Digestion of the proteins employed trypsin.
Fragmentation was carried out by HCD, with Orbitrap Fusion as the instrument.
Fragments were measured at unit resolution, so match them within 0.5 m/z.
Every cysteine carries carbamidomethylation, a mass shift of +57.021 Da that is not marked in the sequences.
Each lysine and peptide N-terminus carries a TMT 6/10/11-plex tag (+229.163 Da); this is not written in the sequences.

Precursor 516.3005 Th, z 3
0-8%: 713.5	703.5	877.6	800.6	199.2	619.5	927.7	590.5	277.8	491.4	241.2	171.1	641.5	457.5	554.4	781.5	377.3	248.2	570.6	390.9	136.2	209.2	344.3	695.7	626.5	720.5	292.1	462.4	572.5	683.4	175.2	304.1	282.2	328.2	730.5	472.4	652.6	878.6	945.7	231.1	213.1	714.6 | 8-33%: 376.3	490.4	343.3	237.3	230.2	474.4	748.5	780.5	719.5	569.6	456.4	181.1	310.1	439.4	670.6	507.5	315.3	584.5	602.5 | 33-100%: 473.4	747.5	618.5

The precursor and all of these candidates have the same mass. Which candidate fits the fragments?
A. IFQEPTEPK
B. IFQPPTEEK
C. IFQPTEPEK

A, i.e. IFQEPTEPK. For the b and y ions, the match counts are 11 for A, 5 for B and 6 for C.

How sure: near certain
What each peak is: {"y1": 376.3, "y2": 473.4, "y2++": 237.3, "y3": 602.5, "y4": 703.5, "y5": 800.6, "b1": 343.3, "b2": 490.4, "b3": 618.5, "b4": 747.5, "b6": 945.7, "y3-H2O": 584.5, "b2-H2O": 472.4, "b4-NH3": 730.5, "a1": 315.3, "a2": 462.4, "a3": 590.5, "y6-H2O++ or y2-NH3": 456.4, "y1 isotope": 377.3, "y2 isotope": 474.4, "b2 isotope": 491.4, "b3 isotope": 619.5, "b4 isotope": 748.5}